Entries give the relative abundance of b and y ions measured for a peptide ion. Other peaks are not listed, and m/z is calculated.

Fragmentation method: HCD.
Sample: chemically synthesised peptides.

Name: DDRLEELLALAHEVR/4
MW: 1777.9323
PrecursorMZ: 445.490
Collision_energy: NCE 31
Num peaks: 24
175.119 23 y1
270.648 37 y4++
274.187 22 y2
303.515 2 y8+++
306.167 35 y5++
315.148 6 b5++
362.709 48 y6++
379.669 5 b6++
387.162 24 b3
398.227 100 y7++
403.230 20 y3
454.769 70 y8++
500.246 21 b4
511.311 18 y9++
516.967 4 y13+++
540.289 44 y4
575.833 5 y10++
611.326 72 y5
629.289 41 b5
724.410 31 y6
758.332 80 b6
795.447 22 y7
871.416 27 b7
908.531 5 y8

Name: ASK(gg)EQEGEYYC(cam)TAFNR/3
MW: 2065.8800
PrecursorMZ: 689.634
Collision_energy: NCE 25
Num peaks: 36
159.076 5 b2
175.119 4 y1
289.162 8 y2
304.661 2 y5++
384.677 16 y6++
394.183 1 b6++
401.214 4 b3
422.693 2 b7++
436.230 27 y3
466.208 15 y7++
487.215 8 b8++
507.267 32 y4
530.257 5 b4
547.740 11 y8++
568.746 13 b9++
608.315 68 y5
612.261 1 y9++
640.772 2 y10++
650.278 9 b10++
658.315 7 b5
705.293 2 y11++
730.293 3 b11++
768.346 100 y6
780.817 1 b12++
787.358 12 b6
833.844 2 y13++
844.380 5 b7
931.409 53 y7
954.913 6 y14++
973.422 31 b8
998.429 2 y15++
1094.472 17 y8
1136.485 28 b9
1223.515 2 y9
1280.536 3 y10
1299.549 9 b10

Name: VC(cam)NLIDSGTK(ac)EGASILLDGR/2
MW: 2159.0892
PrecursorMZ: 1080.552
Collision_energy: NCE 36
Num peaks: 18
175.119 11 y1
232.140 100 y2
260.106 51 b2
347.167 13 y3
374.149 50 b3
460.251 18 y4
487.233 18 b4
573.336 15 y5
686.420 8 y6
773.452 12 y7
844.489 4 y8
901.510 29 y9
1030.553 18 y10
1200.658 4 y11
1301.706 4 y12
1358.727 14 y13
1445.759 24 y14
1560.786 26 y15

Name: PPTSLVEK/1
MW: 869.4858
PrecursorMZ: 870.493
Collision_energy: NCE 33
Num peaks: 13
147.113 13 y1
195.113 6 b2
276.155 10 y2
296.160 25 b3
375.224 16 y3
383.193 39 b4
488.308 11 y4
496.277 100 b5
575.340 17 y5
595.345 93 b6
676.388 10 y6
724.388 48 b7
773.440 54 y7

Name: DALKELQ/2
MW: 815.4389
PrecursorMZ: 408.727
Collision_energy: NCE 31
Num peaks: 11
147.076 88 y1
187.071 58 b2
260.160 23 y2
300.155 12 b3
389.203 6 y3
428.250 15 b4
517.298 92 y4
557.293 48 b5
630.382 100 y5
670.377 31 b6
701.419 6 y6

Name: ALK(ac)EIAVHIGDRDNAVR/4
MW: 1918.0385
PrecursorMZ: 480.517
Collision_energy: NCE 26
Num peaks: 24
175.119 2 y1
185.128 11 b2
355.234 8 b3
365.701 2 y6++
384.867 11 y10+++
417.890 3 y11+++
441.569 8 y12+++
451.726 12 y8++
452.766 2 b8++
459.267 2 y4
479.264 13 y13+++
484.277 4 b4
508.268 15 y9++
522.278 18 y14+++
576.797 22 y10++
578.980 100 y15+++
597.361 2 b5
616.674 4 y16+++
626.331 11 y11++
661.850 31 y12++
668.398 2 b6
718.392 30 y13++
782.913 13 y14++
787.918 1 b14++

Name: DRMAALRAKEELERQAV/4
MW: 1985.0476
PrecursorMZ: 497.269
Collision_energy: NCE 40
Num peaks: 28
118.086 93 y1
189.123 12 y2
272.135 29 b2
381.541 16 b10+++
403.176 18 b3
407.721 46 b7++
422.730 5 y7++
424.556 10 b11+++
443.240 64 b8++
462.250 5 b12+++
473.283 35 y4
474.213 27 b4
507.287 69 b9++
545.250 30 b5
551.299 16 y9++
557.298 100 b14+++
571.809 31 b10++
572.314 17 y15+++
599.984 41 b15+++
602.326 87 y5
623.664 9 b16+++
636.330 46 b11++
658.334 13 b6
692.872 8 b12++
715.410 44 y6
757.393 21 b13++
814.435 6 b7
844.452 14 y7

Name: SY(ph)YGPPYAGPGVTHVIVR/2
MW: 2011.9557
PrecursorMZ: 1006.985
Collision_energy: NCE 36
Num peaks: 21
175.119 24 y1
274.187 6 y2
331.069 33 b2
387.271 14 y3
486.340 9 y4
494.132 10 b3
517.809 3 y10++
551.154 11 b4
623.399 12 y5
683.385 16 y13++
724.446 21 y6
731.912 77 y14++
760.423 4 y15++
880.536 4 y8
977.589 43 y9
1034.611 100 y10
1105.648 58 y11
1268.711 25 y12
1365.764 50 y13
1462.817 10 y14
1519.838 8 y15

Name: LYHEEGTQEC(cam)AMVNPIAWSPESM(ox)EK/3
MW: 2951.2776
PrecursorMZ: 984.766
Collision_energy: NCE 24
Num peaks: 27
147.113 8 y1
505.218 7 y8++
510.223 6 y4
624.253 10 b10++
645.805 65 y11++
659.772 50 b11++
702.827 26 y12++
725.292 27 b12++
736.318 54 y6
774.827 23 b13++
823.350 100 y7
831.848 42 b14++
880.374 15 b15++
936.916 15 b16++
958.427 16 b8
972.435 17 b17++
1009.430 80 y8
1080.467 57 y9
1087.469 12 b9
1193.551 16 y10
1290.604 73 y11
1318.537 20 b11
1404.646 41 y12
1449.577 19 b12
1503.715 9 y13
1548.646 22 b13
1662.689 23 b14

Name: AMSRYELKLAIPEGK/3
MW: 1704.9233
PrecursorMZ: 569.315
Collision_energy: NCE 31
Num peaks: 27
147.113 21 y1
204.134 57 y2
333.177 4 y3
364.221 3 y7++
369.666 5 b6++
426.208 2 b7++
428.269 13 y8++
430.230 100 y4
446.218 2 b4
484.811 14 y9++
490.255 7 b8++
543.314 22 y5
546.797 29 b9++
549.332 1 y10++
582.316 17 b10++
609.281 3 b5
614.351 45 y6
638.858 12 b11++
687.384 1 b12++
727.435 48 y7
738.324 37 b6
751.905 10 b13++
851.408 41 b7
855.530 6 y8
979.503 7 b8
1163.624 1 b10
1276.708 2 b11

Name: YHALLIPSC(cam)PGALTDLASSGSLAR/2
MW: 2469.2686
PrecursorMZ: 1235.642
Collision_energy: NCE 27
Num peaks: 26
175.119 2 y1
246.156 2 y2
301.130 10 b2
372.167 14 b3
485.251 17 b4
598.335 57 b5
677.358 2 y7
711.419 100 b6
748.395 1 y8
808.472 1 b7
861.479 6 y9
880.436 4 y18++
936.978 1 y19++
993.520 3 y20++
1055.534 5 b9
1056.525 2 b21++
1077.553 2 y11
1154.110 1 y23++
1190.638 1 y12
1415.749 10 y15
1575.780 2 y16
1609.804 1 b15
1662.812 2 y17
1759.864 76 y18
1872.948 8 y19
1986.032 3 y20

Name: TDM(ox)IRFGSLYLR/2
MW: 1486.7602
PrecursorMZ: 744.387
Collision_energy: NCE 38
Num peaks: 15
175.119 100 y1
217.082 30 b2
288.203 9 y2
364.117 9 b3
451.266 9 y3
506.290 11 y8++
562.832 27 y9++
564.350 7 y4
636.350 12 y10++
651.382 11 y5
708.404 45 y6
855.472 62 y7
924.424 4 b8
1037.508 5 b9
1200.572 4 b10

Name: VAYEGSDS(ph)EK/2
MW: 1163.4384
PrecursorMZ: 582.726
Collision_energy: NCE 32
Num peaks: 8
147.113 83 y1
171.113 100 b2
276.155 12 y2
497.674 26 y8++
702.234 67 y6
831.277 25 y7
994.340 70 y8
1065.377 34 y9

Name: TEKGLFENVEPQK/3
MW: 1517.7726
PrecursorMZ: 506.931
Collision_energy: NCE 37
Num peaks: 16
147.113 9 y1
231.098 9 b2
275.171 10 y2
359.193 3 b3
372.224 100 y3
403.208 1 b7++
416.214 8 b4
460.230 1 b8++
501.267 11 y4
529.298 18 b5
600.335 9 y5
676.366 12 b6
714.378 11 y6
805.409 6 b7
843.421 4 y7
919.452 7 b8